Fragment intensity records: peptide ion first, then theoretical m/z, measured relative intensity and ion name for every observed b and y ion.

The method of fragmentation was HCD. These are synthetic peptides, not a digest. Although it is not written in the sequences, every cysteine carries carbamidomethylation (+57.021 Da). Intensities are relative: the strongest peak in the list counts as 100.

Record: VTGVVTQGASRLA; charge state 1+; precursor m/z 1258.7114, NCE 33
357.213 30 b(4)
359.240 24 y(3)
456.282 25 b(5)
574.331 35 y(6)
685.388 30 b(7)
803.437 18 y(8)
900.479 22 b(10)
1056.580 100 b(11)
1058.595 24 y(11)
1169.664 39 b(12)

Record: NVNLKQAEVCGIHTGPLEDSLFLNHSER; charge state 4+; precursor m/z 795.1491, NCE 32
175.119 40 y(1)
214.119 60 b(2)
264.630 9 y(4)²⁺
321.651 13 y(5)²⁺
328.162 51 b(3)
378.193 15 y(6)²⁺
391.194 31 y(3)
441.246 22 b(4)
451.728 31 y(7)²⁺
528.253 34 y(4)
551.786 12 y(9)²⁺
617.971 10 y(16)³⁺
642.295 100 y(5)
697.399 9 b(6)
732.375 14 b(13)²⁺
755.379 77 y(6)
778.889 20 y(13)²⁺
782.899 14 b(14)²⁺
807.400 26 y(14)²⁺
808.406 11 b(22)³⁺
811.409 21 b(15)²⁺
857.923 24 y(15)²⁺
870.419 10 y(23)³⁺
897.479 17 b(8)
902.448 90 y(7)
913.117 14 y(24)³⁺
916.478 13 b(17)²⁺
926.453 32 y(16)²⁺
1015.532 18 y(8)
1038.513 22 b(19)²⁺
1082.029 23 b(20)²⁺
1102.564 19 y(9)
1217.591 13 y(10)

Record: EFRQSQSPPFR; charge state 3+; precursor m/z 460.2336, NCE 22
175.119 2 y(1)
210.124 1 y(3)²⁺
258.650 55 y(4)²⁺
277.118 1 b(2)
302.166 10 y(5)²⁺
322.187 1 y(2)
388.688 6 b(6)²⁺
419.240 39 y(3)
432.204 11 b(7)²⁺
433.219 2 b(3)
480.730 1 b(8)²⁺
516.293 100 y(4)
551.791 10 y(9)²⁺
561.278 2 b(4)
603.325 57 y(5)
625.325 3 y(10)²⁺
648.310 6 b(5)
731.383 3 y(6)
776.369 7 b(6)
818.416 1 y(7)
863.401 9 b(7)

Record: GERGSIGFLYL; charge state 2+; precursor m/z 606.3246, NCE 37
132.102 10 y(1)
295.165 47 y(2)
343.172 4 b(3)
402.704 1 b(8)²⁺
487.226 4 b(5)
600.310 6 b(6)
657.331 27 b(7)
804.400 100 b(8)
917.484 75 b(9)
1080.547 7 b(10)

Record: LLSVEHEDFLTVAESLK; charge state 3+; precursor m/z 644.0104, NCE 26
147.113 2 y(1)
227.175 18 b(2)
260.197 1 y(2)
314.207 1 b(3)
323.692 2 y(6)²⁺
347.229 3 y(3)
374.216 3 y(7)²⁺
430.758 1 y(8)²⁺
462.227 1 b(8)²⁺
476.271 5 y(4)
535.761 3 b(9)²⁺
547.309 23 y(5)
592.303 1 b(10)²⁺
642.827 3 b(11)²⁺
646.377 19 y(6)
679.377 1 b(6)
694.856 5 y(12)²⁺
747.425 36 y(7)
759.378 6 y(13)²⁺
808.420 1 b(7)
808.912 4 y(14)²⁺
852.428 100 y(15)²⁺
860.509 6 y(8)
908.970 16 y(16)²⁺
923.447 4 b(8)
1007.577 2 y(9)
1070.515 18 b(9)
1122.604 2 y(10)
1183.599 5 b(10)
1251.647 2 y(11)
1284.647 1 b(11)

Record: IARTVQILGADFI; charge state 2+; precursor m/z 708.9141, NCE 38
132.102 14 y(1)
185.128 4 b(2)
279.170 33 y(2)
335.206 15 b(6)²⁺
341.230 4 b(3)
391.748 5 b(7)²⁺
442.277 6 b(4)
541.346 8 b(5)
652.372 5 y(12)²⁺
669.404 62 b(6)
782.488 63 b(7)
895.572 25 b(8)
952.594 18 b(9)
1023.631 12 b(10)
1138.658 100 b(11)
1285.726 3 b(12)

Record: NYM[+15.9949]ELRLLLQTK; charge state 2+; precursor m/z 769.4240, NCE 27
147.113 36 y(1)
248.160 100 y(2)
278.114 16 b(2)
376.219 52 y(3)
425.149 12 b(3)
468.734 11 b(7)²⁺
489.303 51 y(4)
525.276 17 b(8)²⁺
554.192 9 b(4)
557.353 4 y(9)²⁺
581.818 15 b(9)²⁺
602.387 12 y(5)
630.871 22 y(10)²⁺
645.847 13 b(10)²⁺
667.276 3 b(5)
696.371 16 b(11)²⁺
712.403 19 y(11)²⁺
715.471 10 y(6)
823.377 14 b(6)
871.572 15 y(7)
936.461 17 b(7)
984.656 16 y(8)
1049.545 53 b(8)
1113.699 9 y(9)
1162.629 68 b(9)
1260.734 12 y(10)
1290.688 59 b(10)
1391.735 22 b(11)

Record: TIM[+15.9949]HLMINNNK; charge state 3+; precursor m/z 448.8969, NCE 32
147.113 30 y(1)
215.139 26 b(2)
250.120 4 b(4)²⁺
261.156 36 y(2)
306.662 6 b(5)²⁺
362.174 19 b(3)
375.199 38 y(3)
489.242 100 y(4)
492.258 56 y(8)²⁺
499.233 44 b(4)
565.776 50 y(9)²⁺
602.326 87 y(5)
612.317 44 b(5)
622.318 6 y(10)²⁺
733.366 92 y(6)
743.358 19 b(6)
846.450 79 y(7)
856.442 5 b(7)
983.509 22 y(8)

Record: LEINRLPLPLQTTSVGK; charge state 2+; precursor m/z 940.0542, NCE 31
147.113 15 y(1)
204.134 54 y(2)
243.134 15 b(2)
303.203 21 y(3)
356.218 3 b(3)
390.235 25 y(4)
475.295 3 b(8)²⁺
491.282 16 y(5)
523.821 8 b(9)²⁺
580.364 4 b(10)²⁺
592.330 21 y(6)
626.362 24 b(5)
644.393 7 b(11)²⁺
694.917 8 b(12)²⁺
720.389 7 y(7)
739.446 30 b(6)
745.440 2 b(13)²⁺
762.449 4 y(14)²⁺
818.991 9 y(15)²⁺
833.473 2 y(8)
836.499 6 b(7)
930.525 36 y(9)
949.583 100 b(8)
1043.609 2 y(10)
1046.636 4 b(9)
1140.662 13 y(11)
1159.720 25 b(10)
1253.746 4 y(12)
1287.778 19 b(11)
1388.826 7 b(12)
1489.874 6 b(13)
1576.906 7 b(14)
1675.974 8 b(15)
1732.996 3 b(16)

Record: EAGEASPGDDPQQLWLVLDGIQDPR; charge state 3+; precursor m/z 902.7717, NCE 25
175.119 5 y(1)
258.108 8 b(3)
272.172 100 y(2)
387.151 5 b(4)
387.199 13 y(3)
458.188 9 b(5)
515.257 20 y(4)
545.220 33 b(6)
628.341 12 y(5)
642.273 16 b(7)
656.356 6 y(11)²⁺
685.363 48 y(6)
800.390 55 y(7)
913.474 51 y(8)
1012.542 40 y(9)
1081.547 14 y(19)²⁺
1125.626 24 y(10)
1160.582 8 y(21)²⁺
1311.706 12 y(11)
1395.602 24 b(14)
1581.682 7 b(15)

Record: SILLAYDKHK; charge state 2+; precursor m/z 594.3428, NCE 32
147.113 10 y(1)
201.123 100 b(2)
284.172 33 y(2)
314.207 74 b(3)
345.682 1 y(5)²⁺
381.201 7 y(6)²⁺
412.267 22 y(3)
427.292 9 b(4)
437.743 15 y(7)²⁺
494.285 28 y(8)²⁺
498.329 4 b(5)
527.294 11 y(4)
550.827 2 y(9)²⁺
661.392 1 b(6)
690.357 35 y(5)
761.394 89 y(6)
776.419 1 b(7)
874.478 60 y(7)
987.562 51 y(8)
1041.573 1 b(9)
1100.646 1 y(9)

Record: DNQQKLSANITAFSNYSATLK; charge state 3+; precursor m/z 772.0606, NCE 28
147.113 20 y(1)
230.077 11 b(2)
260.197 8 y(2)
358.136 9 b(3)
361.245 13 y(3)
432.282 10 y(4)
486.194 13 b(4)
500.246 59 b(9)²⁺
515.764 11 y(9)²⁺
519.314 20 y(5)
556.788 42 b(10)²⁺
601.806 7 y(11)²⁺
607.312 34 b(11)²⁺
614.289 8 b(5)
642.831 10 b(12)²⁺
682.377 20 y(6)
716.365 8 b(13)²⁺
727.373 26 b(6)
796.420 41 y(7)
814.405 12 b(7)
883.452 100 y(8)
885.442 34 b(8)
977.469 25 b(18)²⁺
999.485 63 b(9)
1027.993 52 b(19)²⁺
1030.520 100 y(9)
1101.557 79 y(10)
1112.569 13 b(10)
1202.605 61 y(11)

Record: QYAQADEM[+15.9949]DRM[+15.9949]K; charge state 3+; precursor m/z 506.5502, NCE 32
147.113 13 y(1)
225.628 13 y(3)²⁺
292.129 7 b(2)
356.659 4 y(5)²⁺
363.166 26 b(3)
421.181 29 y(6)²⁺
478.694 31 y(7)²⁺
514.213 100 y(8)²⁺
565.276 17 y(4)
578.242 16 y(9)²⁺
613.761 45 y(10)²⁺
686.269 5 b(11)²⁺
695.292 4 y(11)²⁺
712.312 6 y(5)
841.354 10 y(6)
956.381 5 y(7)
1027.418 18 y(8)

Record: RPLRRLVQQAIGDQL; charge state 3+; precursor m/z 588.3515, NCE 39
132.102 95 y(1)
254.161 5 b(2)
260.160 8 y(2)
340.227 5 b(5)²⁺
367.245 6 b(3)
446.304 10 b(7)²⁺
510.333 38 b(8)²⁺
574.362 70 b(9)²⁺
609.881 100 b(10)²⁺
666.423 25 b(11)²⁺
694.933 59 b(12)²⁺
752.447 60 b(13)²⁺
816.476 7 b(14)²⁺